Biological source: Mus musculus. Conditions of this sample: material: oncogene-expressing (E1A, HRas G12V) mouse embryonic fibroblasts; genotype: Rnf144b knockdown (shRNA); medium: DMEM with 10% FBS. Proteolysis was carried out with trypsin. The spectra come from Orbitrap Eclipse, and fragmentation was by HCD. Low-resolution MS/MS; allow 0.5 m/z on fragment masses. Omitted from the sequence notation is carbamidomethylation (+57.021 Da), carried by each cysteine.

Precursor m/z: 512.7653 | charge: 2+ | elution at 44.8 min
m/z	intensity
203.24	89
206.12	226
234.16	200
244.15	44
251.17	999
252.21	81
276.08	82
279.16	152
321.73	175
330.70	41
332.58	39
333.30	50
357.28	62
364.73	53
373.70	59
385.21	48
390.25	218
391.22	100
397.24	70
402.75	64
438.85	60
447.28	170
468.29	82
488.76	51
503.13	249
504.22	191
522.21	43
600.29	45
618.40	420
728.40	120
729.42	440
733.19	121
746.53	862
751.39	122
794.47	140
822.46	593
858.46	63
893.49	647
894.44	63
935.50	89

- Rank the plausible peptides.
  MFQDIGVSK - 0.90 / MAASAALFSR - 0.05
More than one sequence is compatible with the scan.

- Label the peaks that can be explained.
  234.16 → y2
251.17 → a2
279.16 → b2
333.30 → y3
364.73 → y7-18^2+
373.70 → y7^2+
390.25 → y4
447.28 → y8^2+
522.21 → b4
600.29 → y6-18
618.40 → y6
728.40 → y7-18
729.42 → y7-17
746.53 → y7
893.49 → y8
894.44 → y8 13C